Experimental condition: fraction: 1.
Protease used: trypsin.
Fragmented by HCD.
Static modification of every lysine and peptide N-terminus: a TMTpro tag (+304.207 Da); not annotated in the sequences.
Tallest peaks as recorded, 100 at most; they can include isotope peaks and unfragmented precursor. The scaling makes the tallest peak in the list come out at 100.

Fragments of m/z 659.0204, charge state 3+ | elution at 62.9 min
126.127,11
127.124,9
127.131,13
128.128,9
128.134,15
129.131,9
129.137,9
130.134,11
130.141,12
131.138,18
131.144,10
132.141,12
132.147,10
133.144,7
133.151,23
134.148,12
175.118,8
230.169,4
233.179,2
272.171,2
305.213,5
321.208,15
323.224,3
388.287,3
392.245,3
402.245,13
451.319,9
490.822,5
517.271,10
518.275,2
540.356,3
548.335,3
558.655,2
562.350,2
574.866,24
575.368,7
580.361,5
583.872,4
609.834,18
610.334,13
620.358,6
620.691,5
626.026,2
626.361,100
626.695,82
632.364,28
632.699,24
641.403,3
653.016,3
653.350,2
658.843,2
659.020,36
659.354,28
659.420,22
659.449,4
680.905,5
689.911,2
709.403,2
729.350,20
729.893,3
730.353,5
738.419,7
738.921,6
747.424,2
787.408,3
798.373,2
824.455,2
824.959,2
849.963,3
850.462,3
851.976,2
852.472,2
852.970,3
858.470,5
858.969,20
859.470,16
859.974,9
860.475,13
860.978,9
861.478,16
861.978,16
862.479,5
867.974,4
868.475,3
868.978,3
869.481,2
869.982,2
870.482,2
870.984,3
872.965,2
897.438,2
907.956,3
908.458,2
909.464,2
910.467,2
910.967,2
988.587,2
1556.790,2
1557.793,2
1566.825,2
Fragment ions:
ion	m/z
y1	175.118
y3	402.245
y4	517.271
y6	729.350
b1	392.245
b3	548.335
b4²⁺	490.822
b5²⁺	540.356
b8²⁺	729.893
b9²⁺	787.408
y7-H3PO4	798.373
y8-H3PO4	897.438
b6-H3PO4²⁺	574.866
b8-H3PO4²⁺	680.905
b9-NH3	1556.790
b9-H3PO4²⁺	738.419
b11-H3PO4²⁺	851.976
precursor-H3PO4³⁺	626.361
precursor-H2O³⁺	653.016
precursor³⁺	659.020
tag ion	305.213
reporter	126.127
reporter	127.124
reporter	127.131
reporter	128.128
reporter	128.134
reporter	129.131
reporter	129.137
reporter	130.134
reporter	130.141
reporter	131.138
reporter	131.144
reporter	132.141
reporter	132.147
reporter	133.144
reporter	133.151
reporter	134.148
y4 13C	518.275
b6-H3PO4²⁺ 13C	575.368
precursor-H3PO4³⁺ 13C	626.695
precursor-H2O³⁺ 13C	653.350
precursor³⁺ 13C	659.354
y6 13C	730.353
b9-H3PO4²⁺ 13C	738.921
b11-H3PO4²⁺ 13C	852.472
b11-H3PO4²⁺ 13C2	852.970
b9-NH3 13C	1557.793
Proposed peptide: SGVKVS[Phospho]PDDVQR
Probability correct: 99%
Precursor error: -2.0 ppm; Residues whose order the peaks leave open: G2-V3, P7-D8, V10-Q11